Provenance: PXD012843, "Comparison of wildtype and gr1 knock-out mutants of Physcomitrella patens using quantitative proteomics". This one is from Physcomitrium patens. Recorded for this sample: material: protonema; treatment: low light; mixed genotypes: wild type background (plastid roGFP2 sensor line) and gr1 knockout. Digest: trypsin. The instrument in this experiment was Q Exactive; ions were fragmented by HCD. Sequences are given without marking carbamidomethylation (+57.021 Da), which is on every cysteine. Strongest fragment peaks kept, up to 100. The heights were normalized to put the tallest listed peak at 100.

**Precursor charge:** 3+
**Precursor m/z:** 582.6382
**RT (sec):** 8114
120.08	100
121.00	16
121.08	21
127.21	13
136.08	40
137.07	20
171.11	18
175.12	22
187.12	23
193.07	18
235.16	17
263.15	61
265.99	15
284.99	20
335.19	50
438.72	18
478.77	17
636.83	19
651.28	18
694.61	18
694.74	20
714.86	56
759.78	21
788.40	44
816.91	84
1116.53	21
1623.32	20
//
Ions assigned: 175.12 [y1], 1116.53 [y9], 636.83 [y10^2+], 714.86 [y12^2+], 788.40 [y13^2+], 816.91 [y14^2+], 171.11 [b2], 120.08 [Imm-F]
Matches:
#1 LGFGVRPPVDEFEQR: 0.90
Mods: none; Chemical formula: C79H120N22O23; Theoretical neutral mass: 1744.8897 Da; Mass error: +1.8 ppm; Backbone bonds with an ion: 6 of 14; Protein's organism: Physcomitrium patens; Residues whose order the peaks leave open: G4-V5, P7-Q14